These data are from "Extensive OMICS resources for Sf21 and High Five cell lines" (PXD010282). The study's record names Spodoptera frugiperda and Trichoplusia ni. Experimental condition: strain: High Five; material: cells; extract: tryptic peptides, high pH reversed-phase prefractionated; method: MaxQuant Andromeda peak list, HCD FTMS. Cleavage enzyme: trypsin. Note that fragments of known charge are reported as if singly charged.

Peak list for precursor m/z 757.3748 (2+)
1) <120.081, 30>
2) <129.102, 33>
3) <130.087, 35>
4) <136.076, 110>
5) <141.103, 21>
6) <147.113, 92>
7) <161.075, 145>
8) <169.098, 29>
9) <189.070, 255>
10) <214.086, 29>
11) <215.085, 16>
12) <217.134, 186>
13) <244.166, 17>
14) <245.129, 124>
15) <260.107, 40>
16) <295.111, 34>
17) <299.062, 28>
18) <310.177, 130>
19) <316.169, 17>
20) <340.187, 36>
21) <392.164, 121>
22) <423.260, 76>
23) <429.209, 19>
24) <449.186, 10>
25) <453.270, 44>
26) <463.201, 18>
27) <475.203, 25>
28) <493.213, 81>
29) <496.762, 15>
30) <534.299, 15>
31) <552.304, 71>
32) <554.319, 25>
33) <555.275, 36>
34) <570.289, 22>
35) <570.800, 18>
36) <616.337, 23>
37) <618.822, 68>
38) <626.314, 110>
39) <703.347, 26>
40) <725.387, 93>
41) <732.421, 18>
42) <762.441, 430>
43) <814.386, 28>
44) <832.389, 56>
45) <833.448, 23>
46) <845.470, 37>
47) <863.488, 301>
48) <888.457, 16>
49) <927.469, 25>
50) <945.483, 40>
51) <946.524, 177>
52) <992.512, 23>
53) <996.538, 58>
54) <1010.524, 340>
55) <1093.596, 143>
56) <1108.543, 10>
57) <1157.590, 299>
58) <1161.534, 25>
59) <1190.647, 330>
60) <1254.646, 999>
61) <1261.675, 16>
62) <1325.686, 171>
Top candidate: GMAPFM(ox)TPIELYK 0.99
Modifications: oxidation on M6; Molecular formula: C70H108N14O19S2; Cleavages seen: 10 of 12; Protein match: Ecdysteroid-phosphate phosphatase (LOC113498900, A0A7E5W3N1); Position in protein: 569-581; Species: Trichoplusia ni; Precursor neutral mass: 1512.735 Da; Residues the ladder does not order: G1-M2, P8-I9
Peak labels: 120.081 imm. F, 129.102 y1-H2O, 130.087 y1-NH3, 136.076 imm. Y, 141.103 AP-CO internal, 147.113 y1, 161.075 a2, 169.098 AP internal, 189.070 b2, 217.134 PF-CO internal, 245.129 PF internal, 260.107 b3, 295.111 FM(ox) internal, 310.177 y2, 316.169 APF internal, 340.187 PIE internal, 392.164 PFM(ox) internal, 423.260 y3, 453.270 PIEL internal, 463.201 APFM(ox) internal, 493.213 PFM(ox)T internal, 496.762 y8-H2O++, 534.299 y4-H2O, 552.304 y4, 570.289 y9-H2O++, 616.337 PIELY internal, 618.822 y10-H2O++, 703.347 PFM(ox)TPI internal, 762.441 y6, 845.470 y7-H2O, 863.488 y7, 946.524 y8-CH4SO, 992.512 y8-H2O, 1010.524 y8, 1093.596 y9-CH4SO, 1157.590 y9, 1190.647 y10-CH4SO, 1254.646 y10, 1325.686 y11